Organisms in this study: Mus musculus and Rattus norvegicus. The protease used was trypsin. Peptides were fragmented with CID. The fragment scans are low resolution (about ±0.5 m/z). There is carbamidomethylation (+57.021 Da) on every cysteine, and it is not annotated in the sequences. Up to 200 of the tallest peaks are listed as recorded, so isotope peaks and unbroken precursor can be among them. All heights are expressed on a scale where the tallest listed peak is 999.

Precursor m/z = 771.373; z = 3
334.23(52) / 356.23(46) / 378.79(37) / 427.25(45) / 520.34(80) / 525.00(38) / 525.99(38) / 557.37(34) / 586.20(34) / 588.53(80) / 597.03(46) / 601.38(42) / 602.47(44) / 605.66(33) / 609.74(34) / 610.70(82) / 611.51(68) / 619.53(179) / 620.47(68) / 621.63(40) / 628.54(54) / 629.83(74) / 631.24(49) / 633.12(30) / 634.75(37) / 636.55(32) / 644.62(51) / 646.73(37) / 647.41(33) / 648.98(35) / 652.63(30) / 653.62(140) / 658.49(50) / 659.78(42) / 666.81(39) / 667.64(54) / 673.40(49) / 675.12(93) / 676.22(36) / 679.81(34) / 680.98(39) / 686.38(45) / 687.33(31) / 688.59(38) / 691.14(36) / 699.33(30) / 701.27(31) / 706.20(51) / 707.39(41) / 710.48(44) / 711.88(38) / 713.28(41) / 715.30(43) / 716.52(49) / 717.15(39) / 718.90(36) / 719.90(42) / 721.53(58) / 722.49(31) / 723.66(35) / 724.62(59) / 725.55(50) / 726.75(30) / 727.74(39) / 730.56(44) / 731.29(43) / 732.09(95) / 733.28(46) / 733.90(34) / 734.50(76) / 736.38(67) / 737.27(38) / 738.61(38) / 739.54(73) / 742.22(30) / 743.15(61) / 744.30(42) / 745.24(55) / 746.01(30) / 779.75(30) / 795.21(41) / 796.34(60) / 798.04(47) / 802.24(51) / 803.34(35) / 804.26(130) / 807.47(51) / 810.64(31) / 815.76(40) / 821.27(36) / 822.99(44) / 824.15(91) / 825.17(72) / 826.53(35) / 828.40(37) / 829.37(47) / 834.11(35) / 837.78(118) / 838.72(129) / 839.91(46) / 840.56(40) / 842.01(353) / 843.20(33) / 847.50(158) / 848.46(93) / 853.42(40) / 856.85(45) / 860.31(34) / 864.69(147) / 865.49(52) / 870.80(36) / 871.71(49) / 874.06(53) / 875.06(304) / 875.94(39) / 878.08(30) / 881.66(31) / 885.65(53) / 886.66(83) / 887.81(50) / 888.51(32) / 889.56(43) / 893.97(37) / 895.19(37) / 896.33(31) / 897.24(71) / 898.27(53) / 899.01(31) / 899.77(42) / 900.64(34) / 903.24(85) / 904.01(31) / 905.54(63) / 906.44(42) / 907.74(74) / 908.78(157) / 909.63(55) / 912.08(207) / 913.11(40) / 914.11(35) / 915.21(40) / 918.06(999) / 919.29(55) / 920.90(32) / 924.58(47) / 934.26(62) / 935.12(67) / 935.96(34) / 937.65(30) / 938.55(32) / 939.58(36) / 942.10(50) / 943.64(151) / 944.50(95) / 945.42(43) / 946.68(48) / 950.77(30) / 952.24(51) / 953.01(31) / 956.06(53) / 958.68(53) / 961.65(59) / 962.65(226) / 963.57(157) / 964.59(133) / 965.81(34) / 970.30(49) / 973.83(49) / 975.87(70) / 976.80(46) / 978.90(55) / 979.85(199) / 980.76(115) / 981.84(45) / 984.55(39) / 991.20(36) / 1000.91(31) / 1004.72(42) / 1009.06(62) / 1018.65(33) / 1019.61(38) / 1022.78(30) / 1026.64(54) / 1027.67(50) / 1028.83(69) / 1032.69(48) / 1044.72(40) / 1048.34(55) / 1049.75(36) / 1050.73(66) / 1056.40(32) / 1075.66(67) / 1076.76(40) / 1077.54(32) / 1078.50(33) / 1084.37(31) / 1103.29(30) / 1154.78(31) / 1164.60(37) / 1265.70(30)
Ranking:
1. [+27.9949]-EVVAASHELGQDYEHVTMLR: 0.85
2. none of these: 0.15
Modified residues: formylation on the N-terminus
Molecular formula: C99H154N28O34S
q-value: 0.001
Explained peaks: 427.25 b4, 520.34 y4, 619.53 y5, 620.47 y5 isotope, 675.12 y11(2+), 838.72 b15-18(2+) or b15-17(2+), 847.50 b15(2+), 864.69 y14(2+), 943.64 y16(2+)